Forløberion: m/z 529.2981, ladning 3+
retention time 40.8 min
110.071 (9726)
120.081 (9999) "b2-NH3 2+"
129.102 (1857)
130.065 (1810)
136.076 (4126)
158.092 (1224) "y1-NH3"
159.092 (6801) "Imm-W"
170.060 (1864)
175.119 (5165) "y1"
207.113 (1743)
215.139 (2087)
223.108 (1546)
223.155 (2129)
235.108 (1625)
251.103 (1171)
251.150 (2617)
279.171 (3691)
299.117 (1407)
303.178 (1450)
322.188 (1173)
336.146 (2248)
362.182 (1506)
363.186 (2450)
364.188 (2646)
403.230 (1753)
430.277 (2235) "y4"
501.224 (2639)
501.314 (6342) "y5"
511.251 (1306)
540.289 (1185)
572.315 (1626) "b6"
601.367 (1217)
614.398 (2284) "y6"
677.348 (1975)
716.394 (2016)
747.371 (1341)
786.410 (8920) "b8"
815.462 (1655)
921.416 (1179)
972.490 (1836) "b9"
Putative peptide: RVAASSVDWLAIAAR [good, 90%]
Modifications: none
Calculated monoisotopic mass: 1584.8736 Da
Cleavages seen: 6 of 14
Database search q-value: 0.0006
Source protein: ATP synthase subunit d, mitochondrial (O3P69_016705, A0AAW0SXV8)
Location: 5-19
Taxon: Scylla paramamosain

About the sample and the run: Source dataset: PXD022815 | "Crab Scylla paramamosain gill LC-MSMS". The sample was taken from Scylla paramamosain. Proteolysis: trypsin. Which instrument and fragmentation? Orbitrap Fusion Lumos and HCD.